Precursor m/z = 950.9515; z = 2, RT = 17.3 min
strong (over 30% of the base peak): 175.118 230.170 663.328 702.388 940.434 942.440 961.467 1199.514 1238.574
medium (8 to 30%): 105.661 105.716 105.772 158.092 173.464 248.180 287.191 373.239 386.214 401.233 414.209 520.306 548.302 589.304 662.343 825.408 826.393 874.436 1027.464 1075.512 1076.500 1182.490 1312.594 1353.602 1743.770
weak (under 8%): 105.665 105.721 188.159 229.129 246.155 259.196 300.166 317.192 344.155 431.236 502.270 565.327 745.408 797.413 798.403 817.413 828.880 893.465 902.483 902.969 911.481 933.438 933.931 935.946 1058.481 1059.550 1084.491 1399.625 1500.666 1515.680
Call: [TMT6plex]-GNFN[Deamidated]YNSGDISANAAR
Reliability: confident
Calculated monoisotopic mass: 1899.8914 Da; Precursor mass error: -1.6 ppm; Share of listed intensity explained: 79%; Protein match: Beta-xylanase (CTHT_0050050, G0SBF1); Measured neutral mass: 1899.888 Da
Annotation:
158.092 → y1-NH3
175.118 → y1
229.129 → y2-NH3
230.170 → tag ion
246.155 → y2
259.196 → a1
287.191 → b1
300.166 → y3-NH3
317.192 → y3
344.155 → int(SANA)
373.239 → a2
401.233 → b2
414.209 → y4-NH3
431.236 → y4
502.270 → y5
520.306 → a3
548.302 → b3
589.304 → y6
663.328 → b4
702.388 → y7
817.413 → y8
826.393 → b5
874.436 → y9
940.434 → b6
942.440 → prec-NH3^2+
961.467 → y10
1027.464 → b7
1058.481 → y11-NH3
1075.512 → y11
1084.491 → b8
1182.490 → b9-NH3
1199.514 → b9
1238.574 → y12
1312.594 → b10
1353.602 → y13
1399.625 → b11
1500.666 → y14

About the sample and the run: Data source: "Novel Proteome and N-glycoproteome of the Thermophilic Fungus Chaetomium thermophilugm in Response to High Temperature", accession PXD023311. Taxon: Thermochaetoides thermophila. Recorded for this sample: strain: CGMCC 3.17990; material: mycelium; medium: CCM medium; time: 3 days growth; temperature: 30, 50 and 55 °C mixed in one TMT set; fraction: 12. Proteolysis was carried out with trypsin. Peptides were fragmented with HCD and the spectra were recorded on Q Exactive Plus.